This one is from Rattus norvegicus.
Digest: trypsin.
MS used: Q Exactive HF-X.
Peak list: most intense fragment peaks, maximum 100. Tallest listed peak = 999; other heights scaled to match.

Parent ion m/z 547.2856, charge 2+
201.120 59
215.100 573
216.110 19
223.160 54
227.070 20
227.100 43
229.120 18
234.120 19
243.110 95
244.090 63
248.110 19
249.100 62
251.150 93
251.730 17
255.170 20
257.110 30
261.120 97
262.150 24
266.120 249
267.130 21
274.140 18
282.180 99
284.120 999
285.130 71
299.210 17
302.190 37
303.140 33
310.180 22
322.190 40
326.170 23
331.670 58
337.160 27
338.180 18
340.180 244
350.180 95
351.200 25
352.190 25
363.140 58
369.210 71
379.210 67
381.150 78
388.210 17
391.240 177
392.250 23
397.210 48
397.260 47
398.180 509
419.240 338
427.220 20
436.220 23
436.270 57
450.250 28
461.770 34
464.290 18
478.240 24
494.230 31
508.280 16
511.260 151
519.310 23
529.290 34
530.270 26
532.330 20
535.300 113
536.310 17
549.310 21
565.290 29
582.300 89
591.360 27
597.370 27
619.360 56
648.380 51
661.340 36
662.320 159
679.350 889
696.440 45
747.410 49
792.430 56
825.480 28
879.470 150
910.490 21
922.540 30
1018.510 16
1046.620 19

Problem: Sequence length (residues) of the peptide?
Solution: It contains 10 residues.

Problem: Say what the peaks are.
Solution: y2 +QN (261.120), y3 +H (398.180), y4 +L (511.260), y5 +A (582.300), y6 +P (679.350), y6++ (340.180), y7 +L (792.430), y8 +S (879.470), b2 +DV (215.100), y2-H2O (243.110), y2-NH3 (244.090), y3-NH3 (381.150), y4-NH3 (494.230), y6-NH3 (662.320), y6-NH3++ (331.670), y7-NH3++ (388.210), b3-H2O (284.120), b4-H2O (397.210), b6-H2O (565.290), a3 (274.140), int LH (251.150), int LPA (282.180), int ALH (322.190), int LHQ (379.210), int PALH (419.240)

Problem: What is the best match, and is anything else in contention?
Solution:
- DVSLPALHQN, probability 99%

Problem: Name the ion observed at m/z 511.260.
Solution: m/z 511.260: y4, the last 4 residues (LHQN), charge 1+.

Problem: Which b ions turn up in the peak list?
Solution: b2.